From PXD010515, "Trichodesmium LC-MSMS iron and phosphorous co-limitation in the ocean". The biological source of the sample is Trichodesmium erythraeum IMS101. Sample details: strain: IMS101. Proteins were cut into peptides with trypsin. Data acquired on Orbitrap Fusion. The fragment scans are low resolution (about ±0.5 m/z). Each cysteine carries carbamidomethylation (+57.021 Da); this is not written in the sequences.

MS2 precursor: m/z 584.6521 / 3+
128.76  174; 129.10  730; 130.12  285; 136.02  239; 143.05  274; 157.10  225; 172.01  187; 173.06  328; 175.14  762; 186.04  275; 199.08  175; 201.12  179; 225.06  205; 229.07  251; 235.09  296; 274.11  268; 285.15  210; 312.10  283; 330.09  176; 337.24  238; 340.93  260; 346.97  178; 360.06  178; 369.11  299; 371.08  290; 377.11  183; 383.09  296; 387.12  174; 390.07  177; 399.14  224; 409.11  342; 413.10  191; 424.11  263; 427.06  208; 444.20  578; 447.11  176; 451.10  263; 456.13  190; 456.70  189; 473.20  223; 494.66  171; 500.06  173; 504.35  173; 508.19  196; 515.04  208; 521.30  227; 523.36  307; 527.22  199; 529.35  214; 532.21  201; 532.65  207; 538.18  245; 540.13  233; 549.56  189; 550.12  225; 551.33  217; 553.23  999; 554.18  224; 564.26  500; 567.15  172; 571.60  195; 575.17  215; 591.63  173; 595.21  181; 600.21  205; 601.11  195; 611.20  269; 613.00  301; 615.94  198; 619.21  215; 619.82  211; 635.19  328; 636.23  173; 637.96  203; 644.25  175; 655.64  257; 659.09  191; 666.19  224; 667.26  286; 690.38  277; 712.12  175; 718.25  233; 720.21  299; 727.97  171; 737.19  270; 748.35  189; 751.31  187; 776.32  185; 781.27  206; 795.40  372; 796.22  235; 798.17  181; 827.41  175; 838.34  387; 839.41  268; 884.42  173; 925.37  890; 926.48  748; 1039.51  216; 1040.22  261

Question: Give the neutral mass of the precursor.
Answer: Take the m/z, subtract 1.00728, multiply what remains by 3, and you get 1750.934 Da.

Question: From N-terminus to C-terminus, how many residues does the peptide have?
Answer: Its length is 18 residues.

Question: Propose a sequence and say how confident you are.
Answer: GVNGIDGTLSTALGIAHR [99%]

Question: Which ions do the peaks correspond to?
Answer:
| m/z | ion |
|---|---|
| 553.23 | y(5) |
| 925.37 | y(9) |
| 175.14 | y(1) |
| 129.10 | a(2) |
| 838.34 | y(8) |
| 383.09 | y(3) |
| 312.10 | y(2) |
| 839.41 | y(8) isotope |
| 424.11 | b(5)-NH3 |
| 538.18 | b(6)-H2O |
| 554.18 | y(5) isotope |
| 600.21 | b(13)²⁺ |
| 508.19 | b(11)²⁺ |
| 595.21 | b(7)-H2O |
| 827.41 | b(9) |

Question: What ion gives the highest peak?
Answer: The ion at m/z 553.23 is y(5), corresponding to the last 5 residues (GIAHR), charge 1+.

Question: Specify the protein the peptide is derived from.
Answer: 2-succinyl-5-enolpyruvyl-6-hydroxy-3-cyclohexene-1-carboxylate synthase (menD, Q10XD8), residues 440 to 457.

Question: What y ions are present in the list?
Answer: y1, y2, y3, y5, y8 and y9.